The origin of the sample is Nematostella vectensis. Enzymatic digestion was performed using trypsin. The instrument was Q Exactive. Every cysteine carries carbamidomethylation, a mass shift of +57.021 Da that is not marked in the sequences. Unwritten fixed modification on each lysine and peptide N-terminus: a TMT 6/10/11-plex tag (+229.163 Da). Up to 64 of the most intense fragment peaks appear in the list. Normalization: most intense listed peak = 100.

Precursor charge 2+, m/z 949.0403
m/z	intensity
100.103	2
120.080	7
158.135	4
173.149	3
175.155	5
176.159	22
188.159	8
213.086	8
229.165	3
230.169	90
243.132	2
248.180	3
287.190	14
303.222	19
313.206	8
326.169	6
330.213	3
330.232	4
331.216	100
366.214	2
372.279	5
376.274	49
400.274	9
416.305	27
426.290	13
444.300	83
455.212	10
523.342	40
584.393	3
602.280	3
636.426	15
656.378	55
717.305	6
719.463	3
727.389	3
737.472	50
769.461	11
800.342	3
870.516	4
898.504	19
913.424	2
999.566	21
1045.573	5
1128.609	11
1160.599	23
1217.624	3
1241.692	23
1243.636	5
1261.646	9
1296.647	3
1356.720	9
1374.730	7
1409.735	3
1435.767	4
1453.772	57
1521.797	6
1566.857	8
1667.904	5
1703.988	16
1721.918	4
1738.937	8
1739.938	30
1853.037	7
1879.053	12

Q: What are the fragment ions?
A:
- 376.274: y1
- 523.342: y2
- 636.426: y3
- 737.472: y4
- 999.566: y6
- 1128.609: y7
- 1241.692: y8
- 1356.720: y9
- 1453.772: y10
- 727.389: y10^2
- 1566.857: y11
- 331.216: b1
- 444.300: b2
- 656.378: b4
- 769.461: b5
- 898.504: b6
- 1045.573: b7
- 1160.599: b8
- 1261.646: b9
- 1374.730: b10
- 1521.797: b11
- 719.463: y4-H2O
- 1435.767: y10-H2O
- 426.290: b2-H2O
- 1243.636: b9-H2O
- 303.222: a1
- 416.305: a2
- 213.086: internal PD
- 243.132: internal LE
- 326.169: internal LPD
- 455.212: internal PDLE
- 602.280: internal PDLEF
- 717.305: internal PDLEFD
- 120.080: imm(F)
- 230.169: whole tag

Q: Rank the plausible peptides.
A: TLPDLEFDTLFK
P(correct): 99%
Next best: none

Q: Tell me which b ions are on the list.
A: b1, b2, b4, b5, b6, b7, b8, b9, b10 and b11.

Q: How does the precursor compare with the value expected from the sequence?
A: The theoretical value, m/z 949.0398, yields a relative error of +0.5 ppm.